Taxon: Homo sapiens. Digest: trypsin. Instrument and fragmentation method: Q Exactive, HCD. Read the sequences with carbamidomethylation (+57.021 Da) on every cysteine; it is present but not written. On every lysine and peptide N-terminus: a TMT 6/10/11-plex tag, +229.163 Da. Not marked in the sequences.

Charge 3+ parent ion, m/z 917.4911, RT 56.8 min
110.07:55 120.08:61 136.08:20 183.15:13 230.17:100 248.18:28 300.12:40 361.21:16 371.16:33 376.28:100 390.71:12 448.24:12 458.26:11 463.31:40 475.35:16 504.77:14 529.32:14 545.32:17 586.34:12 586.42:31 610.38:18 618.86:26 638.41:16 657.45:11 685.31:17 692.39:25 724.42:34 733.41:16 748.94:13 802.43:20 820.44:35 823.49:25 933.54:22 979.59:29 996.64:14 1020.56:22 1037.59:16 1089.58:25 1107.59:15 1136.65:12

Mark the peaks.
376.28,y1 +K
463.31,y2 +S
610.38,y3 +F
724.42,y4 +N
823.49,y5 +V
1037.59,y7 +DV
1136.65,y8 +V
586.34,b3 +INE
733.41,b4 +F
820.44,b5 +S
1020.56,b7 +IS
1107.59,b8 +S
802.43,b5-H2O
1089.58,b8-H2O
120.08,immonium F
230.17,cleaved tag

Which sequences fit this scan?
INEFSISSFCTVVDVVNFSK
Estimated probability: 99%

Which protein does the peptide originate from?
Fibromodulin (FMOD, Q06828), residues 325 to 344.